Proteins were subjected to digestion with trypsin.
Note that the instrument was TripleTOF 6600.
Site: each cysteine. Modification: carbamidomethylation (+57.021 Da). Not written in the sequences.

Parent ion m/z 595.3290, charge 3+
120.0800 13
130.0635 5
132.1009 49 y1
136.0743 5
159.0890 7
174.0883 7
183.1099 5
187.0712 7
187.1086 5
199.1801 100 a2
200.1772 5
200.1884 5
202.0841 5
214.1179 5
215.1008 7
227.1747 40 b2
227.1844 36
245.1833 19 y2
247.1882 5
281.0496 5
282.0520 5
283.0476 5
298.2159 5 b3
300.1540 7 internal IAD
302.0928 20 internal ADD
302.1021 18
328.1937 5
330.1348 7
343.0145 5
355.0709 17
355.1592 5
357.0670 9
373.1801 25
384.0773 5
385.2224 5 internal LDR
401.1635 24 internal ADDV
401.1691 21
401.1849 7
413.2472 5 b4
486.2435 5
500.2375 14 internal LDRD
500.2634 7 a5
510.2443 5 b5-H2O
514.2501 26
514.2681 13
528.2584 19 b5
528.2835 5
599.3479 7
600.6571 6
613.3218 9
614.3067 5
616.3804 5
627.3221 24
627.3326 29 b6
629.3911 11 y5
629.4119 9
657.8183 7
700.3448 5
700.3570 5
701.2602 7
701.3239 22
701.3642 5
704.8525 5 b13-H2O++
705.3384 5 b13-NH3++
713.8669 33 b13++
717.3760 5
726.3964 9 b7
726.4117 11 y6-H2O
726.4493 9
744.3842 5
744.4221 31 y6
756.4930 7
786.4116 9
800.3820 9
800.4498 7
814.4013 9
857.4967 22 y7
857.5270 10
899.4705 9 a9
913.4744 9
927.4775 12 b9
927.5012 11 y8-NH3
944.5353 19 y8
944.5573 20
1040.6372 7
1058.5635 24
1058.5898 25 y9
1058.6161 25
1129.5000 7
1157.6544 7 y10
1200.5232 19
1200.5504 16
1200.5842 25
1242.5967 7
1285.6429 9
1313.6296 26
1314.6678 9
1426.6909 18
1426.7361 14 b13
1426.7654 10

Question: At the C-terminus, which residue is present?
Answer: Leucine or isoleucine, L/I.

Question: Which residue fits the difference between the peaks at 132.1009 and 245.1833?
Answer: The gap is 113.0824, which matches leucine or isoleucine (L/I), residue mass 113.0841.

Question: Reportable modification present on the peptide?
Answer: Nope.

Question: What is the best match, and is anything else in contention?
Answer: IIADDVVNSLDRDLLL (99%)

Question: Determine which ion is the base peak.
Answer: Peak m/z 199.1801 -> a2: the first 2 residues (II), charge 1+, minus CO.

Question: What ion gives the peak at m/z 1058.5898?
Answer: m/z 1058.5898 is due to y9, that is, the last 9 residues (NSLDRDLLL), charge 1+.

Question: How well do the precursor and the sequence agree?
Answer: Calculation gives m/z 595.3315, hence an error of -4.2 ppm.